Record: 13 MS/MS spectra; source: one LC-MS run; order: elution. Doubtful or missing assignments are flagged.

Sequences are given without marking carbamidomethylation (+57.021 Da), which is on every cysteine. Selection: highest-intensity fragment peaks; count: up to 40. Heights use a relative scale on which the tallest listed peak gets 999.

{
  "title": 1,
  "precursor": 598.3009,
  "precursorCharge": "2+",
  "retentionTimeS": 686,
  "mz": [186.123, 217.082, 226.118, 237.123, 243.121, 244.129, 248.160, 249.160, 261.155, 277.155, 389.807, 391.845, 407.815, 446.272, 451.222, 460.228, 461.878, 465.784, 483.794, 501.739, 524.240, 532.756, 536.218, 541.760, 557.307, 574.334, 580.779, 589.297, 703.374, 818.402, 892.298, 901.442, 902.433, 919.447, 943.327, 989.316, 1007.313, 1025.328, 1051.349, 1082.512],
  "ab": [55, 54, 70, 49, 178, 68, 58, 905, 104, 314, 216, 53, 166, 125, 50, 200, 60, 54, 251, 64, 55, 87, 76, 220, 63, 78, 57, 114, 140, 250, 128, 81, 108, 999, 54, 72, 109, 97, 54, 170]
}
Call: LYTDEQGKNK
How sure: high
Fragment annotation: 186.123 internal GK, 217.082 internal TD, 244.129 y_2-NH3, 249.160 a_2, 261.155 y_2, 277.155 b_2, 446.272 y_4, 451.222 y_8-H2O²⁺, 460.228 y_8²⁺, 532.756 y_9-H2O²⁺, 541.760 y_9²⁺, 557.307 y_5-NH3, 574.334 y_5, 589.297 p-H2O²⁺, 703.374 y_6, 818.402 y_7, 901.442 y_8-H2O, 919.447 y_8, 1082.512 y_9

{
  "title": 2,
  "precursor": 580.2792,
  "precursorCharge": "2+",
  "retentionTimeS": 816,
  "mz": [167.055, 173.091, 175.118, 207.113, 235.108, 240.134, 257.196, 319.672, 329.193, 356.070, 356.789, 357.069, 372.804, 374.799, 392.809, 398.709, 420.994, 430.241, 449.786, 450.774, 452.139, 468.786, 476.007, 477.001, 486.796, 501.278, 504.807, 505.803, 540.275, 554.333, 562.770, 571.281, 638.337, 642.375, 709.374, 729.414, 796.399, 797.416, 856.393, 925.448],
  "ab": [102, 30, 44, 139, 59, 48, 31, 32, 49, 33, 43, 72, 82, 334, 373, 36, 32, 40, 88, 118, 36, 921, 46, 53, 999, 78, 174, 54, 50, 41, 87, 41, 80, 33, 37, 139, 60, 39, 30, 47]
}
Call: SFESAHATPGR
How sure: high
Fragment annotation: 175.118 y_1, 207.113 a_2, 235.108 b_2, 319.672 y_6²⁺, 329.193 y_3, 398.709 y_8²⁺, 430.241 y_4, 501.278 y_5, 638.337 y_6, 709.374 y_7, 796.399 y_8, 925.448 y_9

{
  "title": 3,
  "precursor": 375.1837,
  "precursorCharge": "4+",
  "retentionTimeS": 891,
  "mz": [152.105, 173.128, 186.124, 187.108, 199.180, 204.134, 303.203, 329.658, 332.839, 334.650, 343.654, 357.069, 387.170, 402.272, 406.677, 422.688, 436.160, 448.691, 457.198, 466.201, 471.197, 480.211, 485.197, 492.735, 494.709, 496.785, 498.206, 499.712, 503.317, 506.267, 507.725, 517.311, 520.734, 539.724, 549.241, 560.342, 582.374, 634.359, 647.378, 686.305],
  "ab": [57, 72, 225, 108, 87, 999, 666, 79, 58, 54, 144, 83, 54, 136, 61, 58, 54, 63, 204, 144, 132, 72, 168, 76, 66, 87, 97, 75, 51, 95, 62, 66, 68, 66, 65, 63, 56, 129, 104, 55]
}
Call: M(+15.99)SGGDHIHSGTVVGK
How sure: fairly high
Fragment annotation: 152.105 y_3²⁺, 186.124 y_2-H2O, 187.108 y_2-NH3, 204.134 y_2, 303.203 y_3, 402.272 y_4, 498.206 b_10²⁺, 503.317 y_5, 539.724 b_11-H2O²⁺, 560.342 y_6, 647.378 y_7

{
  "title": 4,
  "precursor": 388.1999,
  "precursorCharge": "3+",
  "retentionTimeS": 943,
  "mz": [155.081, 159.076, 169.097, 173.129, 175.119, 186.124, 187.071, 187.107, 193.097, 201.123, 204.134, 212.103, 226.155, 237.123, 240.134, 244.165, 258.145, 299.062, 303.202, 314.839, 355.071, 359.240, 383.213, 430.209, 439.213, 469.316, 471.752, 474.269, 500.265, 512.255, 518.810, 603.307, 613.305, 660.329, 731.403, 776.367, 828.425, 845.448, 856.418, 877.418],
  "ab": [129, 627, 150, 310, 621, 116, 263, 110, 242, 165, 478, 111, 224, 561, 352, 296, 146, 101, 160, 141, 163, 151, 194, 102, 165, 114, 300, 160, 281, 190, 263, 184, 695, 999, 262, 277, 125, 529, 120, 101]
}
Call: YGPNAERIDK
How sure: fairly high
Fragment annotation: 193.097 a_2, 314.839 y_8³⁺, 471.752 y_8²⁺, 500.265 y_9²⁺, 731.403 y_6, 828.425 y_7-NH3, 845.448 y_7
Likely co-fragmented peptide: DAVTYTEHAR [z=3] - 175.119 y_1, 187.071 b_2, 383.213 y_3, 512.255 y_4, 613.305 y_5, 776.367 y_6, 877.418 y_7

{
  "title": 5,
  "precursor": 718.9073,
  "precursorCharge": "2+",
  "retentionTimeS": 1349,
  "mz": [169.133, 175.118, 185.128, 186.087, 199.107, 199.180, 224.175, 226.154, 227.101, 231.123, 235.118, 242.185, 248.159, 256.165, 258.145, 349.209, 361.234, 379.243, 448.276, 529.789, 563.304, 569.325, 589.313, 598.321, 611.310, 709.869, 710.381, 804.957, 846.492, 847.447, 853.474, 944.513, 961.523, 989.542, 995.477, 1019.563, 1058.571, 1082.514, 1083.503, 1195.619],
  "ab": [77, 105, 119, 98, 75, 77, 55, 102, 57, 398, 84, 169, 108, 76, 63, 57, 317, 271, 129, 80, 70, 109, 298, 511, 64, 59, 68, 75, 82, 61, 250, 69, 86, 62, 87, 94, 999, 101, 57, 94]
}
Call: LKHPDLAVDVTTK
How sure: high
Fragment annotation: 185.128 internal LA, 224.175 b_2-H2O, 235.118 internal HP, 242.185 b_2, 248.159 y_2, 349.209 y_3, 361.234 b_3-H2O, 379.243 b_3, 448.276 y_4, 529.789 y_10²⁺, 563.304 y_5, 589.313 y_11-H2O²⁺, 598.321 y_11²⁺, 846.492 y_8, 961.523 y_9, 989.542 b_9, 1058.571 y_10, 1195.619 y_11

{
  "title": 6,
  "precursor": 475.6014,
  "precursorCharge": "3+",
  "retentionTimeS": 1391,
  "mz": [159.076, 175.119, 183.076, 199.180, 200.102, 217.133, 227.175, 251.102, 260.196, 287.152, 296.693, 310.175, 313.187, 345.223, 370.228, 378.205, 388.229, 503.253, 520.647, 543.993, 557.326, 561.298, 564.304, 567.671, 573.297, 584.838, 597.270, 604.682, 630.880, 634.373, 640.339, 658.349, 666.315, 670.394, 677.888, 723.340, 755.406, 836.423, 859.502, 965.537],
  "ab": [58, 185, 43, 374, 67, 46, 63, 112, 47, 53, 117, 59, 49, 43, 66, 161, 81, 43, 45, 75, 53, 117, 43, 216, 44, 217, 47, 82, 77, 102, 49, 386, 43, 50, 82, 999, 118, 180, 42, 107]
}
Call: FPSKPLPPSEAVR
How sure: high
Fragment annotation: 175.119 y_1, 217.133 a_2, 313.187 internal PSK, 345.223 y_3, 378.205 y_7²⁺, 561.298 y_5, 640.339 y_6-H2O, 658.349 y_6, 670.394 b_6, 755.406 y_7, 965.537 y_9

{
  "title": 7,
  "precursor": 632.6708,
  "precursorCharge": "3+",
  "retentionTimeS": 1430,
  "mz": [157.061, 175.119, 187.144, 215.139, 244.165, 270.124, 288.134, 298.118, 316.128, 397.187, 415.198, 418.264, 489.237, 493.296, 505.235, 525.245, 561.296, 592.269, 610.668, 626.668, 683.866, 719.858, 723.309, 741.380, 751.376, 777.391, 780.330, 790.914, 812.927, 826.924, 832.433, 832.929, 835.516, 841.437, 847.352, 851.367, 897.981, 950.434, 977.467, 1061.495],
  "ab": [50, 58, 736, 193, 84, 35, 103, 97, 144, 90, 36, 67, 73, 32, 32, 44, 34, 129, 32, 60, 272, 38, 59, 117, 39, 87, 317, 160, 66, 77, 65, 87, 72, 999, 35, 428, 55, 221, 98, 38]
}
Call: TLTVDMRDEPGARPIPK
How sure: fairly high
Fragment annotation: 187.144 a_2, 215.139 b_2, 244.165 y_2, 418.264 y_8²⁺, 561.296 y_15³⁺, 626.668 p-H2O³⁺, 683.866 y_12²⁺, 741.380 y_13²⁺, 790.914 y_14²⁺, 826.924 b_15²⁺, 832.433 y_15-H2O²⁺, 832.929 y_15-NH3²⁺, 835.516 y_8, 841.437 y_15²⁺, 897.981 y_16²⁺, 1061.495 b_9

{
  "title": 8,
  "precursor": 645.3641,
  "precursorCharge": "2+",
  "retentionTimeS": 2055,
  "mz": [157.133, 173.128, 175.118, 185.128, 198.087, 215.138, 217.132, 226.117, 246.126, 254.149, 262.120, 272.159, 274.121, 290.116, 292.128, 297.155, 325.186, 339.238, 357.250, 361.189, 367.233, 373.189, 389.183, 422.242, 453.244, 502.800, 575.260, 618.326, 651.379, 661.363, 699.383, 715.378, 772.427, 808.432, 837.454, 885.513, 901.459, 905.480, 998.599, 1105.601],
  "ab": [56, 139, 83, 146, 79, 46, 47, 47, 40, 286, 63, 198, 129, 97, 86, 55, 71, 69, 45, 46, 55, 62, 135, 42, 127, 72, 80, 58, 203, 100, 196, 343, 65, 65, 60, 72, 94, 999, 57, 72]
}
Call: LASIPFTIQSGR
How sure: high
Fragment annotation: 157.133 a_2, 175.118 y_1, 185.128 b_2, 215.138 internal TI, 254.149 b_3-H2O, 272.159 b_3, 367.233 b_4-H2O, 453.244 y_8²⁺, 661.363 y_6, 808.432 y_7, 905.480 y_8, 1105.601 y_10

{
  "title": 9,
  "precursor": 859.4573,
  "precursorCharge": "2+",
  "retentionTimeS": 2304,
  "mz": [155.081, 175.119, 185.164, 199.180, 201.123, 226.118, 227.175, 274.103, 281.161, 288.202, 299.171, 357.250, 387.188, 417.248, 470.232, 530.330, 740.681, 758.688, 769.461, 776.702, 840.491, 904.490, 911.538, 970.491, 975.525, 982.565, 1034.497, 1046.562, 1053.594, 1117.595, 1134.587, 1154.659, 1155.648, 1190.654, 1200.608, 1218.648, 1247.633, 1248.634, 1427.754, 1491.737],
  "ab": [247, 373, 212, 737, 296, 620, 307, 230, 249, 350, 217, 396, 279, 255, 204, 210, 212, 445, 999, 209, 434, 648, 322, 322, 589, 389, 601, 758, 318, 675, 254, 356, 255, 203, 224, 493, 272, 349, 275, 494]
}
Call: LISDATAAAGM(+15.99)GLIELR
How sure: high
Fragment annotation: 175.119 y_1, 199.180 a_2, 227.175 b_2, 274.103 internal SDA, 288.202 y_2, 387.188 internal ISDA, 417.248 y_3, 530.330 y_4, 840.491 y_8-CH4SO, 904.490 y_8, 975.525 y_9, 982.565 y_10-CH4SO, 1046.562 y_10, 1117.595 y_11, 1218.648 y_12, 1427.754 y_15-CH4SO, 1491.737 y_15

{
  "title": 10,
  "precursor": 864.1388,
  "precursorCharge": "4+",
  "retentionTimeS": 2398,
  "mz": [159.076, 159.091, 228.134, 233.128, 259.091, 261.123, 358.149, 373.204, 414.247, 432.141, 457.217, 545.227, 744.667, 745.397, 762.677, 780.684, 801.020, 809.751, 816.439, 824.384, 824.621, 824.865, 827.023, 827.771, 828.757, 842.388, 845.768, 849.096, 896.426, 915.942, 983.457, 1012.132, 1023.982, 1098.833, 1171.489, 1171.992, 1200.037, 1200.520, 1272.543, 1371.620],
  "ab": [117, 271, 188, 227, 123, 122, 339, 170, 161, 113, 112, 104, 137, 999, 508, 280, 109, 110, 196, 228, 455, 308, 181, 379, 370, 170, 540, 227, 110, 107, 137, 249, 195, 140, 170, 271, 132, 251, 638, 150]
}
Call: SAPYSSGPVHAPDSTWDHNM(+15.99)FAEHAPAYPAAR
How sure: low
Fragment annotation: 159.076 b_2, 159.091 immonium W, 228.134 a_3, 373.204 y_7²⁺, 414.247 y_4, 745.397 y_7, 816.439 y_8, 824.621 y_30⁴⁺, 824.865 y_30⁴⁺ iso1, 983.457 b_10, 1200.520 y_21²⁺

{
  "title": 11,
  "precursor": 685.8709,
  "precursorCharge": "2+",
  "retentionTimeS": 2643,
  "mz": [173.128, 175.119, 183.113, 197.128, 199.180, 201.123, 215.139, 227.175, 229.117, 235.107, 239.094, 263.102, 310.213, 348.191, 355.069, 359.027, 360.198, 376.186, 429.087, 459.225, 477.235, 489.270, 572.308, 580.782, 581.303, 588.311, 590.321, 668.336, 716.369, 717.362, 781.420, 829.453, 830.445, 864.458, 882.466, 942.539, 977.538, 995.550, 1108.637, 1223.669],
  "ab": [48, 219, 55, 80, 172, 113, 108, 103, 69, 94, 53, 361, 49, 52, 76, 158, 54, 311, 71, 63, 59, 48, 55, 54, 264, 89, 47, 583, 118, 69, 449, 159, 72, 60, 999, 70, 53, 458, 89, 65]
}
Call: FDILTLSGSYVR
How sure: high
Fragment annotation: 173.128 internal LS-CO, 175.119 y_1, 183.113 internal LS-H2O, 197.128 internal LT-H2O, 199.180 internal IL-CO, 201.123 internal LS, 215.139 internal LT, 227.175 internal IL, 229.117 internal DI, 235.107 a_2, 263.102 b_2, 348.191 a_3, 376.186 b_3, 489.270 b_4, 572.308 b_5-H2O, 581.303 y_5, 590.321 b_5, 668.336 y_6, 781.420 y_7, 864.458 y_8-H2O, 882.466 y_8, 977.538 y_9-H2O, 995.550 y_9, 1108.637 y_10, 1223.669 y_11

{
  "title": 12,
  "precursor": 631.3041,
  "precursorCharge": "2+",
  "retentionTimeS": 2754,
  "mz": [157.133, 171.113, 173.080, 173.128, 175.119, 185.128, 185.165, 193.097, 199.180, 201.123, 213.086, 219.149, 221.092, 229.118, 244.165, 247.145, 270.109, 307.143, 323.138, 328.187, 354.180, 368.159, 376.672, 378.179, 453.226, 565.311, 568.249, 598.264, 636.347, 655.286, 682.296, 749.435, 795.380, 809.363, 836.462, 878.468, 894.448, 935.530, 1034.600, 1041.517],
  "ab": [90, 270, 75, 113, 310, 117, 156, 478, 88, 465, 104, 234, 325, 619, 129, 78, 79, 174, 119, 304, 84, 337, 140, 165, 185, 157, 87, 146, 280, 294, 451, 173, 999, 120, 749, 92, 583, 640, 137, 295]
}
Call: GYFVLNDMFR
How sure: high
Fragment annotation: 175.119 y_1, 193.097 a_2, 221.092 b_2, 368.159 b_3, 453.226 y_3, 568.249 y_4, 682.296 y_5, 795.380 y_6, 894.448 y_7, 1041.517 y_8

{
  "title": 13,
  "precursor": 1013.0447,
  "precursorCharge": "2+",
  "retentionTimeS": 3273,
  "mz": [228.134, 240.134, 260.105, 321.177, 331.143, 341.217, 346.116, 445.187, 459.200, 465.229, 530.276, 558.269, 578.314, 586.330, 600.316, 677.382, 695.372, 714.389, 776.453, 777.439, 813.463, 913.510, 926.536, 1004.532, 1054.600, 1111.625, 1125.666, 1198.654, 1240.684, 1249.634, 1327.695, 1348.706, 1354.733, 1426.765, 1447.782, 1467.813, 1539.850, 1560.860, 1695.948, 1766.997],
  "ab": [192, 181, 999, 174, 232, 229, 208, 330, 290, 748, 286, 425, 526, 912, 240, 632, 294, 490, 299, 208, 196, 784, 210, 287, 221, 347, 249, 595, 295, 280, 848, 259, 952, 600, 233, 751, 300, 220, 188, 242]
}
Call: VCANLLNDLVHVVIGSSSK
How sure: high
Fragment annotation: 228.134 internal NL, 260.105 b_2, 321.177 y_3, 331.143 b_3, 341.217 internal NLL, 346.116 internal CAN, 445.187 b_4, 459.200 internal CANL, 465.229 y_5, 530.276 a_5, 558.269 b_5, 578.314 y_6, 677.382 y_7, 776.453 y_8, 913.510 y_9, 1004.532 p-NH3²⁺, 1125.666 y_11, 1240.684 y_12, 1249.634 b_11, 1348.706 b_12, 1354.733 y_13, 1447.782 b_13, 1467.813 y_14, 1560.860 b_14

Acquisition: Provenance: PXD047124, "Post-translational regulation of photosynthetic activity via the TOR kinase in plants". Organism(s): Nicotiana benthamiana. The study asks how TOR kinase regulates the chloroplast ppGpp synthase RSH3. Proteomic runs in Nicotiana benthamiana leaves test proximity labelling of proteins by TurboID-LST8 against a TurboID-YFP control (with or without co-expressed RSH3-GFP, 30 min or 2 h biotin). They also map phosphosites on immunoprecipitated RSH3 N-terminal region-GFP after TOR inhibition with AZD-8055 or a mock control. Recorded for this sample: material: leaf; treatment: AZD-8055 (TOR inhibitor); dose: 10 µM. The protease here was trypsin. Recorded with HCD fragmentation (instrument: Q Exactive).